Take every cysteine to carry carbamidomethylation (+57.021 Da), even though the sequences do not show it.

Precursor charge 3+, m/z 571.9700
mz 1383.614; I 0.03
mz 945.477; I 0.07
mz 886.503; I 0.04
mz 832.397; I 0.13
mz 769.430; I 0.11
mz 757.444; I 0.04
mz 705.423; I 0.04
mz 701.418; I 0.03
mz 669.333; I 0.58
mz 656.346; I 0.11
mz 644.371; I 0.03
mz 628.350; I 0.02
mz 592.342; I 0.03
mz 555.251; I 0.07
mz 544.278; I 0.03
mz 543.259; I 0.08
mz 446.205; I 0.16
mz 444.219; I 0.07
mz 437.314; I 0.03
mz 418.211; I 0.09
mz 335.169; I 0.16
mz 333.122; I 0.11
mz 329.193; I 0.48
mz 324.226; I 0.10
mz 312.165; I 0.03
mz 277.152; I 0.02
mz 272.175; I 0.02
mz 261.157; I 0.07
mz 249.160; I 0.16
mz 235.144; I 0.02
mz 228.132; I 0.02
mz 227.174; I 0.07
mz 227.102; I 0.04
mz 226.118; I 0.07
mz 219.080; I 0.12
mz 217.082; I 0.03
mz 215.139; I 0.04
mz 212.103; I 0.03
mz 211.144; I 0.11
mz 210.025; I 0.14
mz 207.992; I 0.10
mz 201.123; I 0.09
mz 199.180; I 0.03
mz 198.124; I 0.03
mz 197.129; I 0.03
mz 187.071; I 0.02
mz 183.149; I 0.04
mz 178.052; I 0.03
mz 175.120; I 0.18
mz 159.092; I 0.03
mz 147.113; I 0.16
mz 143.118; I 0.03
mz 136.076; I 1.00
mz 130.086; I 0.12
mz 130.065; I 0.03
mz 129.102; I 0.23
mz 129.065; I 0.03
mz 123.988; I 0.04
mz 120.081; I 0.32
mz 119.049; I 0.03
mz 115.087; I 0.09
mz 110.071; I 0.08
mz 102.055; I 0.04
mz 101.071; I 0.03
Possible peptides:
* M(ox)ANIPLLLYPQDGPR | 99%
Modifications: oxidation on M1 | Chemical formula: C77H124N20O22S | Theoretical neutral mass: 1712.8920 Da | Intensity explained: 64% | Cleavages seen: 12 of 14 | Species: Homo sapiens
Annotation:
136.08 → Y immonium
669.33 → y6
329.19 → y3
175.12 → y1
335.17 → y6^2
446.21 → b4
832.40 → y7
219.08 → b2
656.35 → b6
333.12 → b3
211.14 → IP internal
769.43 → b7
324.23 → IPL internal
418.21 → a4
543.26 → b5
945.48 → y8
226.12 → PQ internal
444.22 → y4
227.17 → LL internal
555.25 → y5-17
183.15 → IP-28 internal
199.18 → LL-28 internal
101.07 → Q immonium
437.31 → IPLL internal
592.34 → b6-64
312.17 → y3-17
198.12 → PQ-28 internal
272.18 → y2
628.35 → a6
228.13 → NI internal

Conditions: Sample species: Homo sapiens. Experimental condition: material: ejaculated spermatozoa. MS2 fragmentation method: HCD.